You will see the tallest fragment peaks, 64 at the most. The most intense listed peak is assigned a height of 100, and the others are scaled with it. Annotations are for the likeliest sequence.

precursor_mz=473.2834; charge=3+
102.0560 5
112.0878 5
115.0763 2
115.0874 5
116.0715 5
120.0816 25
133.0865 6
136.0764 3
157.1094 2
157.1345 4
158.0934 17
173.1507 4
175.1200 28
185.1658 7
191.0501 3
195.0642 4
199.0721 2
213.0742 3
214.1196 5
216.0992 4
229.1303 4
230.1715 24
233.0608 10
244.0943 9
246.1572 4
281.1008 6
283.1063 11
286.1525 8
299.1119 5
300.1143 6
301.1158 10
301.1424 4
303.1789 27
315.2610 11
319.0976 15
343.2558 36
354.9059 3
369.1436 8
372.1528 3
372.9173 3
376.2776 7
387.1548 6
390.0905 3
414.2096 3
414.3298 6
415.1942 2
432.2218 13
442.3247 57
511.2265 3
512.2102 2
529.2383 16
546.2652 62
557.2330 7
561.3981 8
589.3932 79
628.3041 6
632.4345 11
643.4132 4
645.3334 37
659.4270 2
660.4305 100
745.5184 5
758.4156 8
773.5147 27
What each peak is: 175.12 y1 +R; 246.16 y2 +A; 303.18 y3 +G; 432.22 y4 +E; 546.27 y5 +N; 645.33 y6 +V; 758.42 y7 +L; 343.26 b1 +[TMT6plex]-L; 442.32 b2 +V; 589.39 b3 +F; 660.43 b4 +A; 773.51 b5 +L; 157.11 y1-18; 158.09 y1-17; 229.13 y2-17; 286.15 y3-17; 414.21 y4-18; 415.19 y4-17; 529.24 y5-17; 628.30 y6-17; 315.26 a1; 414.33 a2; 561.40 a3; 632.43 a4; 745.52 a5; 214.12 internal-VN; 216.10 internal-NE-28; 244.09 internal-NE; 283.11 internal-NEG-18; 301.12 internal-NEG; 372.15 internal-NEGA; 102.06 imm E; 112.09 imm R-17; 120.08 imm F; 230.17 intact tag
Best candidate: [TMT6plex]-LVFALVNEGAR
Posterior probability: 0.99
Could also be: n/a
PTMs: a TMT 6/10/11-plex tag on the N-terminus | Theoretical neutral mass: 1416.8292 Da | Error: -0.6 ppm | Bond coverage: 10 of 10 | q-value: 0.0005 | Protein match: 3-hydroxyacyl-CoA dehydrogenase (H16_A1526, Q0KBG3) | Residues: 607-617 | Neutral mass: 1416.828 Da | Order taken from the database: none

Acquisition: The sample was taken from Cupriavidus necator H16. Sample conditions: strain: H16; material: cells. Proteolysis was carried out with trypsin. Instrument = Q Exactive. Peaks come from MaxQuant's processed lists, in which most multiply charged fragments are given as 1+.